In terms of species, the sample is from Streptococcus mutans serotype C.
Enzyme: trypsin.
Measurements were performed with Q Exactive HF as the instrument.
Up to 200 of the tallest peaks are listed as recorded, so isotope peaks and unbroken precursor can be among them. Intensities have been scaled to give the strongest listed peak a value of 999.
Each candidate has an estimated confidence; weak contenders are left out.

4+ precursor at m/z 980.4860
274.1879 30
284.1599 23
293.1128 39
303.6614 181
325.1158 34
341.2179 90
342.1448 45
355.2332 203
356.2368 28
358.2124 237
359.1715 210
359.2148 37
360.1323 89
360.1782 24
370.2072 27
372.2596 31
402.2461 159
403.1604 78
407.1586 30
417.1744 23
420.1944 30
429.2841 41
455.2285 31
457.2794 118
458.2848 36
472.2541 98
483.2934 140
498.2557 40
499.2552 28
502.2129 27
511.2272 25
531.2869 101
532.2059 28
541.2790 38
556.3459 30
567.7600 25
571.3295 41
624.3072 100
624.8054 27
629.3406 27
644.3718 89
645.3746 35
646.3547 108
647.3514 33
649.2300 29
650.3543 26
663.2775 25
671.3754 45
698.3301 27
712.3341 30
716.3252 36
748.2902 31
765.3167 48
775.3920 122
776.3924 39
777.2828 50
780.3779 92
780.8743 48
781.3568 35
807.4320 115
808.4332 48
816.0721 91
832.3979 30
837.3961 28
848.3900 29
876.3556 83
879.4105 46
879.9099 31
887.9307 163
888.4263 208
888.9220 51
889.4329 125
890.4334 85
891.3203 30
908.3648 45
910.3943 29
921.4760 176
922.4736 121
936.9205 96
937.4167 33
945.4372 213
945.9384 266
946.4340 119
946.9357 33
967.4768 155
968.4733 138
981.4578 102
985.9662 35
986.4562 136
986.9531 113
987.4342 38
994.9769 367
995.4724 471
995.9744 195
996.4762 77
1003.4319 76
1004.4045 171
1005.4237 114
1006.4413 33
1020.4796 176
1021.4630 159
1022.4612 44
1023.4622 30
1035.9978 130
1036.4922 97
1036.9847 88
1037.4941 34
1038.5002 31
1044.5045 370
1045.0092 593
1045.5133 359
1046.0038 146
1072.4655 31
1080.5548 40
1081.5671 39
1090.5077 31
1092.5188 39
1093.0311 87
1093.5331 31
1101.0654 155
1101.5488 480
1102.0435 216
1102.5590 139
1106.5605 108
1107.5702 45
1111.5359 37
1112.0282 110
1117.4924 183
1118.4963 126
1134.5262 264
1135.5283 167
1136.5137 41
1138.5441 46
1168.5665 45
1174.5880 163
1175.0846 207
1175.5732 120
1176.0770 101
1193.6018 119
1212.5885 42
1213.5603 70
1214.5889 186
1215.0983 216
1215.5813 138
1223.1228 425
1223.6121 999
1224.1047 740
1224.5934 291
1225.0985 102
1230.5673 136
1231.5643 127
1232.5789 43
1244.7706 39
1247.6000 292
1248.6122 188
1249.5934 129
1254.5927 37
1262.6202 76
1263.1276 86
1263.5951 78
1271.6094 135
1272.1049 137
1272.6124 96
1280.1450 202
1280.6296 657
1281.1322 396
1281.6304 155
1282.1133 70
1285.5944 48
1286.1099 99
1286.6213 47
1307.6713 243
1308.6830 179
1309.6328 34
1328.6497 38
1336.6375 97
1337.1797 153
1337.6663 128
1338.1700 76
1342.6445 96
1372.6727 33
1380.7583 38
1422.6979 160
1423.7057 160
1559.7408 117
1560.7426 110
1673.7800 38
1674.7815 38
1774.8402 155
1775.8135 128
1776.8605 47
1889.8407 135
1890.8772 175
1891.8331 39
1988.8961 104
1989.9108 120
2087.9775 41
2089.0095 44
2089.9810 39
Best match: LIQQYENMNLINPFIVVDTNHDNSGKNYLEQVR
Certainty: very likely
Next best: nothing close
Modified residues: none | Molecular formula: C172H268N48O55S | Intensity explained: 54% | Protein's organism: Streptococcus mutans | Observed mass: 3917.915 Da
Ion assignments: 274.1879: y2 | 402.2461: y3 | 531.2869: y4 | 644.3718: y5 | 807.4320: y6 | 921.4760: y7 | 1193.6018: y10 | 1307.6713: y11 | 1422.6979: y12 | 1559.7408: y13 | 780.3779: y13^2+ | 1673.7800: y14 | 837.3961: y14^2+ | 1774.8402: y15 | 887.9307: y15^2+ | 1889.8407: y16 | 945.4372: y16^2+ | 994.9769: y17^2+ | 2087.9775: y18 | 1044.5045: y18^2+ | 1101.0654: y19^2+ | 1174.5880: y20^2+ | 1223.1228: y21^2+ | 1280.1450: y22^2+ | 355.2332: b3 | 483.2934: b4 | 646.3547: b5 | 775.3920: b6 | 1020.4796: b8 | 1134.5262: b9 | 1247.6000: b10 | 1092.5188: b28^3+ | 879.4105: y15-NH3^2+ | 936.9205: y16-NH3^2+ | 985.9662: y17-H2O^2+ | 986.4562: y17-NH3^2+ | 1035.9978: y18-NH3^2+ | 1214.5889: y21-NH3^2+ | 1271.6094: y22-NH3^2+ | 1117.4924: b9-NH3 | 1230.5673: b10-NH3 | 293.1128: internal-YE | 341.2179: internal-NLI | 358.2124: internal-PFI | 359.1715: internal-MNL | 360.1323: internal-NMN | 370.2072: internal-IQQ | 407.1586: internal-YEN | 457.2794: internal-PFIV | 472.2541: internal-MNLI | 556.3459: internal-PFIVV | 671.3754: internal-PFIVVD | 356.2368: b3 isotope | 359.2148: internal-PFI isotope | 360.1782: internal-MNL isotope | 458.2848: internal-PFIV isotope | 645.3746: y5 isotope | 776.3924: b6 isotope | 780.8743: y13^2+ isotope | 808.4332: y6 isotope | 879.9099: y15-NH3^2+ isotope | 888.4263: y15^2+ isotope | 888.9220: y15^2+ 2nd isotope | 922.4736: y7 isotope | 937.4167: y16-NH3^2+ isotope | 945.9384: y16^2+ isotope | 946.4340: y16^2+ 2nd isotope | 946.9357: y16^2+ 3rd isotope | 986.9531: y17-NH3^2+ isotope | 995.4724: y17^2+ isotope | 995.9744: y17^2+ 2nd isotope | 996.4762: y17^2+ 3rd isotope | 1036.4922: y18-NH3^2+ isotope | 1036.9847: y18-NH3^2+ 2nd isotope | 1037.4941: y18-NH3^2+ 3rd isotope | 1045.0092: y18^2+ isotope | 1045.5133: y18^2+ 2nd isotope | 1118.4963: b9-NH3 isotope | 1135.5283: b9 isotope | 1175.0846: y20^2+ isotope | 1215.0983: y21-NH3^2+ isotope | 1231.5643: b10-NH3 isotope | 1248.6122: b10 isotope | 1272.1049: y22-NH3^2+ isotope | 1272.6124: y22-NH3^2+ 2nd isotope | 1308.6830: y11 isotope | 1423.7057: y12 isotope | 1560.7426: y13 isotope | 1674.7815: y14 isotope